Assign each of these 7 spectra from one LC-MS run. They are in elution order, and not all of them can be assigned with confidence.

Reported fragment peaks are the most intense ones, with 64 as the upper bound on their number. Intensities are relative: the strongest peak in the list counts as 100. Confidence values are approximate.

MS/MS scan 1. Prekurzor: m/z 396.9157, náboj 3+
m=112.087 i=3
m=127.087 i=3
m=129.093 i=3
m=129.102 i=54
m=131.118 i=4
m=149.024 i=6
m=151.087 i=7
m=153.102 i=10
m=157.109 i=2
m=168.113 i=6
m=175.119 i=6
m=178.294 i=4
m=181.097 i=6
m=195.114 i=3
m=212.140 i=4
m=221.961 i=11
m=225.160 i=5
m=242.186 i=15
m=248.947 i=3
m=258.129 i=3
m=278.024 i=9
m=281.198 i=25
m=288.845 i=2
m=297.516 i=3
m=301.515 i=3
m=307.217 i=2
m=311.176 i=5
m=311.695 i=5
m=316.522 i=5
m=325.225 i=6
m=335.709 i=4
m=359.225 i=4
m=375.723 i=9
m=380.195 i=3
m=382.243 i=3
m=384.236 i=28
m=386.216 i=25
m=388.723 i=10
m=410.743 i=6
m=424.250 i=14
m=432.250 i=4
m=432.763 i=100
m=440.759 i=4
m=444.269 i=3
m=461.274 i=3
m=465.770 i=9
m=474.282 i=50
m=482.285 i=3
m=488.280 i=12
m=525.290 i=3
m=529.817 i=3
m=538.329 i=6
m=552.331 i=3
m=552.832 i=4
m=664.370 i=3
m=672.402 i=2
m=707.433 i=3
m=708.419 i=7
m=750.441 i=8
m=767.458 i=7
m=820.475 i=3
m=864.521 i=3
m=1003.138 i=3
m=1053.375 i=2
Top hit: IKT(-h2o)PPKRPGGR (0.90)
Chemical formula: C53H93N19O12; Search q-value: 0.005; Protein's organism: Homo sapiens
What each peak is:
m=112.087 i=3 (imm. R-17)
m=127.087 i=3 (?)
m=129.093 i=3 (?)
m=129.102 i=54 (?)
m=131.118 i=4 (?)
m=149.024 i=6 (?)
m=151.087 i=7 (?)
m=153.102 i=10 (internal T(-h2o)P-28)
m=157.109 i=2 (y1-18)
m=168.113 i=6 (?)
m=175.119 i=6 (y1)
m=178.294 i=4 (?)
m=181.097 i=6 (internal T(-h2o)P)
m=195.114 i=3 (internal PP)
m=212.140 i=4 (internal KT(-h2o))
m=221.961 i=11 (?)
m=225.160 i=5 (b2-17)
m=242.186 i=15 (b2)
m=248.947 i=3 (?)
m=258.129 i=3 (?)
m=278.024 i=9 (?)
m=281.198 i=25 (?)
m=288.845 i=2 (y8^3+)
m=297.516 i=3 (?)
m=301.515 i=3 (?)
m=307.217 i=2 (b3-18)
m=311.176 i=5 (?)
m=311.695 i=5 (?)
m=316.522 i=5 (y9^3+)
m=325.225 i=6 (b3)
m=335.709 i=4 (y6^2+)
m=359.225 i=4 (y10^3+)
m=375.723 i=9 (y7-17^2+)
m=380.195 i=3 (?)
m=382.243 i=3 (?)
m=384.236 i=28 (y7^2+)
m=386.216 i=25 (y4)
m=388.723 i=10 (?)
m=410.743 i=6 (?)
m=424.250 i=14 (y8-17^2+)
m=432.250 i=4 (?)
m=432.763 i=100 (y8^2+)
m=440.759 i=4 (?)
m=444.269 i=3 (?)
m=461.274 i=3 (?)
m=465.770 i=9 (y9-17^2+)
m=474.282 i=50 (y9^2+)
m=482.285 i=3 (?)
m=488.280 i=12 (?)
m=525.290 i=3 (y5-17)
m=529.817 i=3 (y10-17^2+)
m=538.329 i=6 (y10^2+)
m=552.331 i=3 (?)
m=552.832 i=4 (?)
m=664.370 i=3 (?)
m=672.402 i=2 (?)
m=707.433 i=3 (?)
m=708.419 i=7 (?)
m=750.441 i=8 (y7-17)
m=767.458 i=7 (y7)
m=820.475 i=3 (?)
m=864.521 i=3 (y8)
m=1003.138 i=3 (?)
m=1053.375 i=2 (?)

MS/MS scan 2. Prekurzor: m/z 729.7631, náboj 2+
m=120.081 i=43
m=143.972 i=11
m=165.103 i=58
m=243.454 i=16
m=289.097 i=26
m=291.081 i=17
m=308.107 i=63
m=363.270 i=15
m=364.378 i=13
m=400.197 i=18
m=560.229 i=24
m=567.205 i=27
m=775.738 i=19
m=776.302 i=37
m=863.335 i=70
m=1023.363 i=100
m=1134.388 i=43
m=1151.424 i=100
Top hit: FC(cam)QC(cam)SSEC(cam)QN(-nh3)R (0.50) / FC(cam)QC(cam)SSEC(cam)Q(-nh3)NR (0.25)
Positional isomers that this scan does not fully resolve.
What each peak is for the leading candidate:
m=120.081 i=43 (imm. F)
m=143.972 i=11 (?)
m=165.103 i=58 (?)
m=243.454 i=16 (?)
m=289.097 i=26 (internal C(cam)Q)
m=291.081 i=17 (?)
m=308.107 i=63 (b2)
m=363.270 i=15 (?)
m=364.378 i=13 (?)
m=400.197 i=18 (y3)
m=560.229 i=24 (y4)
m=567.205 i=27 (y9-18^2+)
m=775.738 i=19 (?)
m=776.302 i=37 (y6)
m=863.335 i=70 (y7)
m=1023.363 i=100 (y8)
m=1134.388 i=43 (y9-17)
m=1151.424 i=100 (y9)

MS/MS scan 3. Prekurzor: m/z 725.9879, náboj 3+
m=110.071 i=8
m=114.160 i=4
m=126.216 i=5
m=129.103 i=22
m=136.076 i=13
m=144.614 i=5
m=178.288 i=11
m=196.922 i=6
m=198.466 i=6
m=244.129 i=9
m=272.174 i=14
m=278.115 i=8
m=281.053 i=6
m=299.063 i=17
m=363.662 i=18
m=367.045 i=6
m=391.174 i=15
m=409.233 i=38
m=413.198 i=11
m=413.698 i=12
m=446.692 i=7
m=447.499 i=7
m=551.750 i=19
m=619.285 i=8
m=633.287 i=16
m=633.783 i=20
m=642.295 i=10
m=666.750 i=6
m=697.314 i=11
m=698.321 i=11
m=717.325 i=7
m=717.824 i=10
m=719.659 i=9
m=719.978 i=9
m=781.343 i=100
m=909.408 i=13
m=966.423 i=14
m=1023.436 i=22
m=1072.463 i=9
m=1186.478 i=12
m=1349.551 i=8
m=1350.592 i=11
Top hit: KDGSSNHVYNYQPC(cam)DHPR as its M+2 isotope (0.99)
Chemical formula: C91H132N30O31S; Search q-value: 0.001; Protein's organism: Homo sapiens
What each peak is:
m=110.071 i=8 (imm. H)
m=114.160 i=4 (?)
m=126.216 i=5 (?)
m=129.103 i=22 (?)
m=136.076 i=13 (imm. Y)
m=144.614 i=5 (?)
m=178.288 i=11 (?)
m=196.922 i=6 (?)
m=198.466 i=6 (?)
m=244.129 i=9 (b2)
m=272.174 i=14 (y2)
m=278.115 i=8 (internal YN)
m=281.053 i=6 (?)
m=299.063 i=17 (?)
m=363.662 i=18 (b7^2+)
m=367.045 i=6 (?)
m=391.174 i=15 (y6^2+)
m=409.233 i=38 (y3)
m=413.198 i=11 (b8^2+)
m=413.698 i=12 (b8^2+ isotope)
m=446.692 i=7 (y7-17^2+)
m=447.499 i=7 (?)
m=551.750 i=19 (b10^2+)
m=619.285 i=8 (?)
m=633.287 i=16 (b11^2+)
m=633.783 i=20 (b11^2+ isotope)
m=642.295 i=10 (?)
m=666.750 i=6 (?)
m=697.314 i=11 (b12^2+)
m=698.321 i=11 (?)
m=717.325 i=7 (?)
m=717.824 i=10 (?)
m=719.659 i=9 (p-17^3+)
m=719.978 i=9 (?)
m=781.343 i=100 (y6)
m=909.408 i=13 (y7)
m=966.423 i=14 (?)
m=1023.436 i=22 (y17^2+)
m=1072.463 i=9 (y8)
m=1186.478 i=12 (?)
m=1349.551 i=8 (y10)
m=1350.592 i=11 (?)

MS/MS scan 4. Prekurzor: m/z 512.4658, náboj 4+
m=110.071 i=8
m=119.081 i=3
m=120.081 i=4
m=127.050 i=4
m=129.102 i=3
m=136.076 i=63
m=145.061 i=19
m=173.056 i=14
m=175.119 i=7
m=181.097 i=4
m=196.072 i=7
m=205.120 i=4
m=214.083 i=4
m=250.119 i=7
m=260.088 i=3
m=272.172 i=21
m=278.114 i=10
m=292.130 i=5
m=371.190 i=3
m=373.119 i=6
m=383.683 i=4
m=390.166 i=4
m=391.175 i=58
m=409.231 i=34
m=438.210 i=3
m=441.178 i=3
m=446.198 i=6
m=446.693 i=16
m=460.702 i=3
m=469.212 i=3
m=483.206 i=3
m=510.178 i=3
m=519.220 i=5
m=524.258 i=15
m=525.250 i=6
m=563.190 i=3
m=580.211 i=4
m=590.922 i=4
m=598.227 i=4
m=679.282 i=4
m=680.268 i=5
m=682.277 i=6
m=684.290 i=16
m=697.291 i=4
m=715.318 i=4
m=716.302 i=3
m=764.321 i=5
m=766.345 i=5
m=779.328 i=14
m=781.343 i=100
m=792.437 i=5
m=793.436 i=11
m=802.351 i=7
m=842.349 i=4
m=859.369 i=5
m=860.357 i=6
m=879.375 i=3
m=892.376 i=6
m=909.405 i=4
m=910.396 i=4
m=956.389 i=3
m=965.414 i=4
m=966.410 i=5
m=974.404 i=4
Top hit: DGSSNHVYNYQPC(cam)DHPR as its M+1 isotope (0.35) / DGSSNHVYN(deam)YQPC(cam)DHPR (0.25) / DGSSNHVYNYQ(deam)PC(cam)DHPR (0.25)
Protein's organism: Homo sapiens
What each peak is for the leading candidate:
m=110.071 i=8 (imm. H)
m=119.081 i=3 (?)
m=120.081 i=4 (?)
m=127.050 i=4 (?)
m=129.102 i=3 (?)
m=136.076 i=63 (imm. Y)
m=145.061 i=19 (a2)
m=173.056 i=14 (b2)
m=175.119 i=7 (y1)
m=181.097 i=4 (?)
m=196.072 i=7 (?)
m=205.120 i=4 (y3^2+)
m=214.083 i=4 (?)
m=250.119 i=7 (internal YN-28)
m=260.088 i=3 (b3)
m=272.172 i=21 (y2)
m=278.114 i=10 (internal YN)
m=292.130 i=5 (internal YQ)
m=371.190 i=3 (?)
m=373.119 i=6 (internal PC(cam)D)
m=383.683 i=4 (?)
m=390.166 i=4 (?)
m=391.175 i=58 (y6^2+)
m=409.231 i=34 (y3)
m=438.210 i=3 (internal SNHV)
m=441.178 i=3 (internal YNY)
m=446.198 i=6 (y7-18^2+)
m=446.693 i=16 (y7-17^2+)
m=460.702 i=3 (?)
m=469.212 i=3 (?)
m=483.206 i=3 (?)
m=510.178 i=3 (internal PC(cam)DH)
m=519.220 i=5 (?)
m=524.258 i=15 (y4)
m=525.250 i=6 (?)
m=563.190 i=3 (?)
m=580.211 i=4 (b6-18)
m=590.922 i=4 (?)
m=598.227 i=4 (b6)
m=679.282 i=4 (b7-18)
m=680.268 i=5 (b7-17)
m=682.277 i=6 (?)
m=684.290 i=16 (y5)
m=697.291 i=4 (b7)
m=715.318 i=4 (?)
m=716.302 i=3 (?)
m=764.321 i=5 (y6-17)
m=766.345 i=5 (?)
m=779.328 i=14 (?)
m=781.343 i=100 (y6)
m=792.437 i=5 (?)
m=793.436 i=11 (?)
m=802.351 i=7 (?)
m=842.349 i=4 (b8-18)
m=859.369 i=5 (?)
m=860.357 i=6 (b8)
m=879.375 i=3 (?)
m=892.376 i=6 (y7-17)
m=909.405 i=4 (y7)
m=910.396 i=4 (?)
m=956.389 i=3 (b9-18)
m=965.414 i=4 (?)
m=966.410 i=5 (?)
m=974.404 i=4 (b9)

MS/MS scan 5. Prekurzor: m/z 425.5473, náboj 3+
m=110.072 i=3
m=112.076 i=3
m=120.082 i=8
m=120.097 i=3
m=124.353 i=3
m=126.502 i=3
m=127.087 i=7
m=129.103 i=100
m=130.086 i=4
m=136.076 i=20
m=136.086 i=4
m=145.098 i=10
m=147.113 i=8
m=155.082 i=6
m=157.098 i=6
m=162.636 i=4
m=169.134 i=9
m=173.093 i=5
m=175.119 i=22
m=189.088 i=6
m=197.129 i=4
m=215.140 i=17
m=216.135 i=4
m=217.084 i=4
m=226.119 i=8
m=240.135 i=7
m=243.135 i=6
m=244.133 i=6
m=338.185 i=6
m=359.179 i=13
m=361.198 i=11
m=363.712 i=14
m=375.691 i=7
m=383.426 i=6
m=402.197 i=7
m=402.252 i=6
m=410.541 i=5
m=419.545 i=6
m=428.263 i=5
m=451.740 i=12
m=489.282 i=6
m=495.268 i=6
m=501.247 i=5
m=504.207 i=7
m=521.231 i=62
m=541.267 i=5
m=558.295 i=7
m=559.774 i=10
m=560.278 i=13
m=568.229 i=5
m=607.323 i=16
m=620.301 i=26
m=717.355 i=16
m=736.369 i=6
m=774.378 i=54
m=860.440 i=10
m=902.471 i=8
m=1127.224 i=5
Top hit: (fo)-KSEKGPVC(cam)WR (0.70) / KS(fo)EKGPVC(cam)WR (0.15)
Positional isomers that this scan does not fully resolve.
Protein's organism: Homo sapiens
What each peak is for the leading candidate:
m=110.072 i=3 (?)
m=112.076 i=3 (?)
m=120.082 i=8 (?)
m=120.097 i=3 (?)
m=124.353 i=3 (?)
m=126.502 i=3 (?)
m=127.087 i=7 (internal GP-28)
m=129.103 i=100 (a1)
m=130.086 i=4 (?)
m=136.076 i=20 (?)
m=136.086 i=4 (?)
m=145.098 i=10 (?)
m=147.113 i=8 (?)
m=155.082 i=6 (internal GP)
m=157.098 i=6 (b1)
m=162.636 i=4 (?)
m=169.134 i=9 (internal PV-28)
m=173.093 i=5 (?)
m=175.119 i=22 (y1)
m=189.088 i=6 (internal SE-28)
m=197.129 i=4 (internal PV)
m=215.140 i=17 (?)
m=216.135 i=4 (a2)
m=217.084 i=4 (internal SE)
m=226.119 i=8 (b2-18)
m=240.135 i=7 (?)
m=243.135 i=6 (?)
m=244.133 i=6 (b2)
m=338.185 i=6 (?)
m=359.179 i=13 (y5^2+)
m=361.198 i=11 (y2)
m=363.712 i=14 (?)
m=375.691 i=7 (?)
m=383.426 i=6 (?)
m=402.197 i=7 (?)
m=402.252 i=6 (?)
m=410.541 i=5 (?)
m=419.545 i=6 (p-18^3+)
m=428.263 i=5 (?)
m=451.740 i=12 (y7^2+)
m=489.282 i=6 (?)
m=495.268 i=6 (?)
m=501.247 i=5 (?)
m=504.207 i=7 (y3-17)
m=521.231 i=62 (y3)
m=541.267 i=5 (b5-17)
m=558.295 i=7 (b5)
m=559.774 i=10 (y9^2+)
m=560.278 i=13 (y9^2+ isotope)
m=568.229 i=5 (?)
m=607.323 i=16 (?)
m=620.301 i=26 (y4)
m=717.355 i=16 (y5)
m=736.369 i=6 (?)
m=774.378 i=54 (y6)
m=860.440 i=10 (?)
m=902.471 i=8 (y7)
m=1127.224 i=5 (?)

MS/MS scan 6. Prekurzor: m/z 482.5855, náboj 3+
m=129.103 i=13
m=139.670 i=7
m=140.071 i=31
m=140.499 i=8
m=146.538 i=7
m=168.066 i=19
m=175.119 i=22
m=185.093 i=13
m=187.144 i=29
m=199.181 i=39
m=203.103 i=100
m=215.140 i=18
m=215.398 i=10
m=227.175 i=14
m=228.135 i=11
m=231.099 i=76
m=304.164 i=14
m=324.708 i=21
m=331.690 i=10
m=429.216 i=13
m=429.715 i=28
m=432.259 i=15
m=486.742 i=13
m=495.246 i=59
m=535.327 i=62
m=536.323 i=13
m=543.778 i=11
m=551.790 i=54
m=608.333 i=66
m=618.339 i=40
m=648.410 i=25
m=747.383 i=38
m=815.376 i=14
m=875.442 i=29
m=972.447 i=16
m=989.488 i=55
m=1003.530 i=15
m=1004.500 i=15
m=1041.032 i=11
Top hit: TEILNQEWKQ(deam)R (0.99)
Chemical formula: C63H100N18O21; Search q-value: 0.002; Protein's organism: Homo sapiens
What each peak is:
m=129.103 i=13 (?)
m=139.670 i=7 (?)
m=140.071 i=31 (?)
m=140.499 i=8 (?)
m=146.538 i=7 (?)
m=168.066 i=19 (?)
m=175.119 i=22 (y1)
m=185.093 i=13 (?)
m=187.144 i=29 (?)
m=199.181 i=39 (internal IL-28)
m=203.103 i=100 (a2)
m=215.140 i=18 (?)
m=215.398 i=10 (?)
m=227.175 i=14 (internal IL)
m=228.135 i=11 (internal LN)
m=231.099 i=76 (b2)
m=304.164 i=14 (y2)
m=324.708 i=21 (?)
m=331.690 i=10 (?)
m=429.216 i=13 (y6-18^2+)
m=429.715 i=28 (y6-17^2+)
m=432.259 i=15 (y3)
m=486.742 i=13 (?)
m=495.246 i=59 (y7^2+)
m=535.327 i=62 (?)
m=536.323 i=13 (?)
m=543.778 i=11 (?)
m=551.790 i=54 (y8^2+)
m=608.333 i=66 (y9^2+)
m=618.339 i=40 (y4)
m=648.410 i=25 (?)
m=747.383 i=38 (y5)
m=815.376 i=14 (?)
m=875.442 i=29 (y6)
m=972.447 i=16 (?)
m=989.488 i=55 (y7)
m=1003.530 i=15 (?)
m=1004.500 i=15 (?)
m=1041.032 i=11 (?)

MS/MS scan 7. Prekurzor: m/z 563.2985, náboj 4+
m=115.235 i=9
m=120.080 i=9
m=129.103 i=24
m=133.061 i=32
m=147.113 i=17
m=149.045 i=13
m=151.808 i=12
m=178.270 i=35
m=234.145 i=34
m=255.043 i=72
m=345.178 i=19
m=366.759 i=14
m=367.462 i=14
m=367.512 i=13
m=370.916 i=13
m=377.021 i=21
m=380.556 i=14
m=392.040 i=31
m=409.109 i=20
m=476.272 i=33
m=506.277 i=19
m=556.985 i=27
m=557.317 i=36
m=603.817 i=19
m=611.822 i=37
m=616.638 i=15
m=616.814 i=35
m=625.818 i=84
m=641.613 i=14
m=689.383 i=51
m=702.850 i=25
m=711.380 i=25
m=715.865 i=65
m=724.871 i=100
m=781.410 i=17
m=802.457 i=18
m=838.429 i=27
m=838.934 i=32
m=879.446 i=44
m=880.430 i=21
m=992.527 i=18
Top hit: GRLPN(-nh3)NSSRPSTPTINVLESK (0.20) / GRLPNN(-nh3)SSRPSTPTINVLESK (0.20)
Positional isomers that this scan does not fully resolve.
What each peak is for the leading candidate:
m=115.235 i=9 (?)
m=120.080 i=9 (?)
m=129.103 i=24 (y1-18)
m=133.061 i=32 (?)
m=147.113 i=17 (y1)
m=149.045 i=13 (?)
m=151.808 i=12 (?)
m=178.270 i=35 (?)
m=234.145 i=34 (y2)
m=255.043 i=72 (?)
m=345.178 i=19 (y3-18)
m=366.759 i=14 (?)
m=367.462 i=14 (?)
m=367.512 i=13 (?)
m=370.916 i=13 (?)
m=377.021 i=21 (?)
m=380.556 i=14 (?)
m=392.040 i=31 (?)
m=409.109 i=20 (?)
m=476.272 i=33 (y4)
m=506.277 i=19 (?)
m=556.985 i=27 (?)
m=557.317 i=36 (?)
m=603.817 i=19 (?)
m=611.822 i=37 (?)
m=616.638 i=15 (?)
m=616.814 i=35 (b12-18^2+)
m=625.818 i=84 (b12^2+)
m=641.613 i=14 (?)
m=689.383 i=51 (y6)
m=702.850 i=25 (?)
m=711.380 i=25 (?)
m=715.865 i=65 (b14-18^2+)
m=724.871 i=100 (b14^2+)
m=781.410 i=17 (b15^2+)
m=802.457 i=18 (y7)
m=838.429 i=27 (b16^2+)
m=838.934 i=32 (b16^2+ isotope)
m=879.446 i=44 (b17-17^2+)
m=880.430 i=21 (?)
m=992.527 i=18 (?)

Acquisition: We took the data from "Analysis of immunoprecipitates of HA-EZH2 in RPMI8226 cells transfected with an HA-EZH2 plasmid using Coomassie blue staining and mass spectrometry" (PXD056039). The analysed material came from Homo sapiens. The study seeks proteins that interact with EZH2 in the multiple myeloma cell line RPMI8226. Cells transfected with HA-tagged EZH2 were immunoprecipitated with an anti-HA antibody, the precipitate separated by SDS-PAGE, and stained bands analysed by LC-MS/MS; the two runs appear to be search results for bands containing EZH2 and AP2alpha. The sample: strain: RPMI8226; material: myeloma cell line immunoprecipitate; genotype: transfected with HA-EZH2 plasmid; treatment: anti-HA immunoprecipitation (bait HA-EZH2); extract: anti-HA immunoprecipitate, SDS-PAGE gel band, trypsin digest. Protease: trypsin. Mass spectrometer: LTQ Orbitrap. Fragmentation method: HCD.